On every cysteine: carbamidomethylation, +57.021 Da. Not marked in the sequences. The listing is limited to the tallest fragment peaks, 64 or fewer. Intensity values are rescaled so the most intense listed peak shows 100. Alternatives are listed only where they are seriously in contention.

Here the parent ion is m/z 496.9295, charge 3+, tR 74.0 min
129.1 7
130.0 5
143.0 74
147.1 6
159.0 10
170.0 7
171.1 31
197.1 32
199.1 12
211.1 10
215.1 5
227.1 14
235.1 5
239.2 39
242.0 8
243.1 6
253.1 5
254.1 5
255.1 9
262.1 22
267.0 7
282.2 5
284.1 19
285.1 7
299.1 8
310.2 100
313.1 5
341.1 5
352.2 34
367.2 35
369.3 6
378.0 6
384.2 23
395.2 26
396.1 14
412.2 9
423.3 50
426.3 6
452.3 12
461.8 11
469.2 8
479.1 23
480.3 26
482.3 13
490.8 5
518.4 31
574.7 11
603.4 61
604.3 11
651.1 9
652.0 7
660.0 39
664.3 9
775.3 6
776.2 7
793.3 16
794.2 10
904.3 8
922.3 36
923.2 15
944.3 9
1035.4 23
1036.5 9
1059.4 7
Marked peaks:
| m/z | ion |
|---|---|
| 147.1 | y1 |
| 262.1 | y2 |
| 664.3 | y5 |
| 793.3 | y6 |
| 922.3 | y7 |
| 461.8 | y7^2+ |
| 1035.4 | y8 |
| 518.4 | y8^2+ |
| 574.7 | y9^2+ |
| 603.4 | y10^2+ |
| 660.0 | y11^2+ |
| 171.1 | b2 |
| 284.1 | b3 |
| 341.1 | b4 |
| 479.1 | b9^2+ |
| 129.1 | y1-18 |
| 775.3 | y6-18 |
| 904.3 | y7-18 |
| 143.0 | a2 |
| 313.1 | a4 |
| 426.3 | a5 |
| 490.8 | precursor-18^3+ |
| 794.2 | y6 13C |
| 923.2 | y7 13C |
| 1036.5 | y8 13C |
Best hit: GLLGLLEEMRDDK
Reliability: 99%
Not ruled out: none in contention
Mods: none
Mass error: +0.9 ppm
Intensity explained: 44%
Backbone bonds with an ion: 10 of 12
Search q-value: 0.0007
Peptide ends: one end was not made by the enzyme

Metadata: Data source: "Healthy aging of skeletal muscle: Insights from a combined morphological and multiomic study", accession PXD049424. The sample was sourced from Homo sapiens. Experimental condition: material: skeletal muscle biopsy; clinical group: healthy (no neuromuscular disorder); extract: whole tissue protein lysate, tryptic digest. Peptides were generated by digestion with trypsin. Instrument = Orbitrap Fusion Lumos; fragmentation = HCD. Low-resolution MS/MS; allow 0.5 m/z on fragment masses.